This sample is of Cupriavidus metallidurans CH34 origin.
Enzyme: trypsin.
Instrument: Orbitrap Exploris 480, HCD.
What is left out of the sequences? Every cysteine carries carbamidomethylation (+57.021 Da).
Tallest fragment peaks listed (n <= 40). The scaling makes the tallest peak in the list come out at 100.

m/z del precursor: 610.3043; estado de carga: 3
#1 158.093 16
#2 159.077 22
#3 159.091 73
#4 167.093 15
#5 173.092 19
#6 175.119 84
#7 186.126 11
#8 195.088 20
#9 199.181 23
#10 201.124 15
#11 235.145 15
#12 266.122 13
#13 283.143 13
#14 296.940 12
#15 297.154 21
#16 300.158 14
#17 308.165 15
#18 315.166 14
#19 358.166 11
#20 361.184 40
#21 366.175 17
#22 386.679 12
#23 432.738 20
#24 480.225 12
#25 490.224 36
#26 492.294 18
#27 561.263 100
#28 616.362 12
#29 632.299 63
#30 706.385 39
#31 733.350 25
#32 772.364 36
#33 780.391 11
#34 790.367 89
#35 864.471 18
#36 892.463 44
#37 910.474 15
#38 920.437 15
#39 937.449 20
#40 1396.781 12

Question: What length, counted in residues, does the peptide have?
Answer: Peptide length = 17 residues.

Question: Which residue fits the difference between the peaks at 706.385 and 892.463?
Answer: The peaks are 186.078 apart, matching tryptophan (W) with residue mass 186.079.

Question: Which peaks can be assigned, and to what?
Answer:
- y1, 175.119
- y3, 361.184
- y4, 490.224
- y5, 561.263
- y6, 632.299
- y7, 733.350
- y8, 790.367
- y9, 937.449
- b5, 492.294
- b7, 706.385
- b8, 892.463
- y1-NH3, 158.093
- y7-H2O^2, 358.166
- y8-H2O, 772.364
- y8-H2O^2, 386.679
- a2, 199.181
- a8, 864.471
- int GT, 159.077
- int GH-CO, 167.093
- int TA, 173.092
- int GH, 195.088
- int GHA, 266.122
- imm. W, 159.091

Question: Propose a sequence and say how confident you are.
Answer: LIGHAVDWFGTAAEADR (confidence 99%)

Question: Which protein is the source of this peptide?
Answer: DNA-binding response regulator in two-component regulatory system with QseC (qseB, Q1LDT5), residues 22 to 38.

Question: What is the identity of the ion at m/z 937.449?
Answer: mz=937.449; ion=y9; description=the last 9 residues (FGTAAEADR), charge 1+

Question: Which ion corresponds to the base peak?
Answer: The peak at m/z 561.263 is y5: the last 5 residues (AEADR), charge 1+.

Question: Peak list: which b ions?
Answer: b5, b7 and b8.